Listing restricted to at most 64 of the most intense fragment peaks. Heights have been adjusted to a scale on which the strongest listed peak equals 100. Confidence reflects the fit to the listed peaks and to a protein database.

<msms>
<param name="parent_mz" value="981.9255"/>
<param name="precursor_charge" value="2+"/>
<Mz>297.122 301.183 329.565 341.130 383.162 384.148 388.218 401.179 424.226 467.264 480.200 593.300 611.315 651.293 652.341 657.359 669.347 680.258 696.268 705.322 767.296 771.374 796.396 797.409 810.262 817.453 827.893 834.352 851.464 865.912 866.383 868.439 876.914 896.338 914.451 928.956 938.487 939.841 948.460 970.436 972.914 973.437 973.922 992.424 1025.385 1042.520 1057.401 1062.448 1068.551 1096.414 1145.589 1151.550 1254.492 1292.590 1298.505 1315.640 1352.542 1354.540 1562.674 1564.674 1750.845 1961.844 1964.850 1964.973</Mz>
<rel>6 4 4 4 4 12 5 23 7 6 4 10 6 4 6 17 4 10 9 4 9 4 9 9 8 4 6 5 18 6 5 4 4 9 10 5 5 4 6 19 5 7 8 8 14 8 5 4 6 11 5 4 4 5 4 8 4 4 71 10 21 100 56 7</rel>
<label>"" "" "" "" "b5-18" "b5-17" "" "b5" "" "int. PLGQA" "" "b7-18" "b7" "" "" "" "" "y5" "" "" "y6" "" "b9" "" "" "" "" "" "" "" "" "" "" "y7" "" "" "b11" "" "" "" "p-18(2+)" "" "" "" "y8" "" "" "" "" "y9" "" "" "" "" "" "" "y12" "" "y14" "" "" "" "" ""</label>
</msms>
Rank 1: SGAGQPLGQAAEESNC[Carbamidomethyl]C[Carbamidomethyl]AR
Posterior probability: 0.90
Theoretical neutral mass: 1961.8320 Da; Intensity explained: 31%; Bond coverage: 8 of 18; Protein: Phospholipid scramblase 3 (PLSCR3, Q9NRY6); Taxon: Homo sapiens; Neutral mass: 1961.836 Da; Order not shown by the fragments: S1-Q5, P6-L7, G8-Q9, N15-R19

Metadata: Material from Homo sapiens was analysed. Enzyme: trypsin. Spectrometer: timsTOF Pro. Fragment peaks have been charge-reduced to 1+ wherever their charge could be determined.